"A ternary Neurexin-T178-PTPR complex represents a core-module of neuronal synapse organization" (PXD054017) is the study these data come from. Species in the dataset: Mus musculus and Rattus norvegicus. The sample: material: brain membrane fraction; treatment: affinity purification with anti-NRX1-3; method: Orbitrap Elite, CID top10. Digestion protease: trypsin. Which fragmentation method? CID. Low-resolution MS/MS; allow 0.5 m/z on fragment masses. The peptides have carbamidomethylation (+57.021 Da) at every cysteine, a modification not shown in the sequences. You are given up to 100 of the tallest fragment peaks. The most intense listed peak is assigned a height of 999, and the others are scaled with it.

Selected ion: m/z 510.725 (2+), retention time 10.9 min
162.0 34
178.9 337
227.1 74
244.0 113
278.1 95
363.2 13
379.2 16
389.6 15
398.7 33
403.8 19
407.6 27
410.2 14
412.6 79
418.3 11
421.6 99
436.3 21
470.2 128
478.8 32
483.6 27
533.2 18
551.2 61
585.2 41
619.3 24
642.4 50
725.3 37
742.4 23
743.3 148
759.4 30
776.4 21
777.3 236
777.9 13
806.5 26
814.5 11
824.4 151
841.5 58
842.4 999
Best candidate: SRPEN[+0.9840]GTVC [confident, 99%]
Modified residues: deamidation on N5
Calculated monoisotopic mass: 1019.4342 Da
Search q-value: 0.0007
Neutral mass: 1019.435 Da
Fragment assignments: y1 +C = 178.9, y2 +V = 278.1, y3 +T = 379.2, y4 +G = 436.3, y5 +N[+0.9840] = 551.2, y7 +PE = 777.3, b2 +SR = 244.0, b4 +PE = 470.2, b5 +N[+0.9840] = 585.2, b6 +G = 642.4, b7 +T = 743.3, b8 +V = 842.4, b8^2 = 421.6, y5-H2O = 533.2, y7-H2O = 759.4, b2-NH3 = 227.1, b7-H2O = 725.3, b8-H2O = 824.4